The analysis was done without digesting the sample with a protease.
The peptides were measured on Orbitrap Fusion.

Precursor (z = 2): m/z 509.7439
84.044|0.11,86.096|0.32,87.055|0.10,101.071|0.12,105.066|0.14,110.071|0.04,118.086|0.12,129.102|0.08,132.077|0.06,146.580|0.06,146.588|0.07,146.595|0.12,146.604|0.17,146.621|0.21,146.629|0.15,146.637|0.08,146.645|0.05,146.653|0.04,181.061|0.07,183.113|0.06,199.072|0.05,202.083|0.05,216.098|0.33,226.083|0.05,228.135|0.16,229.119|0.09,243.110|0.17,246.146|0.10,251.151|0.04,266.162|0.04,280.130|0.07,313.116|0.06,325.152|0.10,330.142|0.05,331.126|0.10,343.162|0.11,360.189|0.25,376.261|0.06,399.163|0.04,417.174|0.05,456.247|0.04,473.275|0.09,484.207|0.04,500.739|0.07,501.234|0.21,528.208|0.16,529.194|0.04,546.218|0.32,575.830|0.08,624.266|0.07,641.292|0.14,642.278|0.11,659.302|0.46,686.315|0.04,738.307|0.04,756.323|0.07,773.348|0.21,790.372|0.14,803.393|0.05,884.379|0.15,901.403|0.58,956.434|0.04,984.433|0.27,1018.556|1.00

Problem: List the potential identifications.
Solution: {"SQNSEINQV": "99%"}

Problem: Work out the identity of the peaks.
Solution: 118.086 [y1] | 246.146 [y2] | 360.189 [y3] | 473.275 [y4] | 803.393 [y7] | 216.098 [b2] | 330.142 [b3] | 417.174 [b4] | 546.218 [b5] | 659.302 [b6] | 773.348 [b7] | 901.403 [b8] | 228.135 [y2-H2O] | 229.119 [y2-NH3] | 343.162 [y3-NH3] | 456.247 [y4-NH3] | 199.072 [b2-NH3] | 313.116 [b3-NH3] | 399.163 [b4-H2O] | 528.208 [b5-H2O] | 529.194 [b5-NH3] | 641.292 [b6-H2O] | 642.278 [b6-NH3] | 756.323 [b7-NH3] | 884.379 [b8-NH3] | 500.739 [precursor-H2O²⁺] | 501.234 [precursor-NH3²⁺] | 202.083 [internal NS] | 243.110 [internal QN] | 331.126 [internal NSE] | 84.044 [immonium E-H2O] | 86.096 [immonium L/I] | 87.055 [immonium N] | 101.071 [immonium Q]

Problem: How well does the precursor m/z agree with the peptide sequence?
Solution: That is an error of +0.5 ppm, since the calculated m/z is 509.7436.